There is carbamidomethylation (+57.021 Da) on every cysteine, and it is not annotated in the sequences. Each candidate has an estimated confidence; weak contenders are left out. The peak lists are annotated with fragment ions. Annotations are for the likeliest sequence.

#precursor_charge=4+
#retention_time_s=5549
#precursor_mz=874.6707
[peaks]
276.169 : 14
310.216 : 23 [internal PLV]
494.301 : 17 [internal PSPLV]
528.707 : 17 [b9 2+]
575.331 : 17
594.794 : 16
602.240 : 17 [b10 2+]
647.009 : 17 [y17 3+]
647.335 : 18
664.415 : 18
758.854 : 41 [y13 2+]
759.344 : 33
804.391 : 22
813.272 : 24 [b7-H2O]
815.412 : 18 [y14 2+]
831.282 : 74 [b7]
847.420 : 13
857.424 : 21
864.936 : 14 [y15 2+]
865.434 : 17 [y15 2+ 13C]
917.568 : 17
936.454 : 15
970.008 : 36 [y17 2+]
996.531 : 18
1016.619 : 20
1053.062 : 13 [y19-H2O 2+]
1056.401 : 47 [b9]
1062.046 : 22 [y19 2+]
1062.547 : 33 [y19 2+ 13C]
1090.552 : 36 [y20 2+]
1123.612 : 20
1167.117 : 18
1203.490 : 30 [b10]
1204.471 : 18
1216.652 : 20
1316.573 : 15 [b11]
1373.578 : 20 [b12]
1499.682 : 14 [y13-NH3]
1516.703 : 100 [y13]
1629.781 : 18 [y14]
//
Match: AHMEDSCPQFLGPSPLVIPMNHETDVNFQGK
Estimated confidence: 90%
Modified residues: only the fixed ones; Molecular formula: C152H231N41O48S3; Precursor mass error: +13.7 ppm; Explained intensity: 68%; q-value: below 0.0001; From protein: Plexin-B2 (PLXNB2, O15031)

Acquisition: The sample analysed here came from Homo sapiens. Human proximal tubular HK-2 cells were exposed to sodium oxalate (with sodium selenite also studied) to investigate oxalate-induced injury and ferroptosis by label-free proteomics. These runs hold untreated HK-2 cells and sodium oxalate-treated cells, three replicates each. Experimental condition: strain: HK-2; material: cells. Enzyme used for proteolysis: trypsin. Acquisition details: instrument Q Exactive, fragmentation HCD.